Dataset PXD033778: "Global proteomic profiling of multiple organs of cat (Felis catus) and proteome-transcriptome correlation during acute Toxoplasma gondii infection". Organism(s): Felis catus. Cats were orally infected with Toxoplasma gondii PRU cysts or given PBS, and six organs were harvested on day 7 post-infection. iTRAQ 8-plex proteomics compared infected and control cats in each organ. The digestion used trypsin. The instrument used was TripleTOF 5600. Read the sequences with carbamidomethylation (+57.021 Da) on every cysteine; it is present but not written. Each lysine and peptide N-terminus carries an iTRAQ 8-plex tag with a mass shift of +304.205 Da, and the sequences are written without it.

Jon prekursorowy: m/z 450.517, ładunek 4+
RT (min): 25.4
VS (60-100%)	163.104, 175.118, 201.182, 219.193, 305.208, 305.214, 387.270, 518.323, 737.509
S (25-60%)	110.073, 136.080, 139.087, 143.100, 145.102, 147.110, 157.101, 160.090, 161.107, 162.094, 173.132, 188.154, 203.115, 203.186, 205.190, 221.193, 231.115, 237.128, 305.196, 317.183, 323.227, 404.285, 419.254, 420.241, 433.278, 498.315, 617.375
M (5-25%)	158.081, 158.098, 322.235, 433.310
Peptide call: KQESTVMVLR
How sure: very likely, 90%
Also possible: none in contention
Formula: C64[13C]14H139N21[15N]2O22S | Intensity explained: 20% | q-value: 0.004 | Protein: Poly(U)-binding-splicing factor PUF60 (PUF60, A0ABI7VSR7) | Position in protein: 572-581 | Residues whose order the peaks leave open: Q2-T5, V6-M7, V8-L9
Matched peaks: 175.118 y1, 305.214 intact tag, 387.270 y3, 737.509 b1, 617.375 y5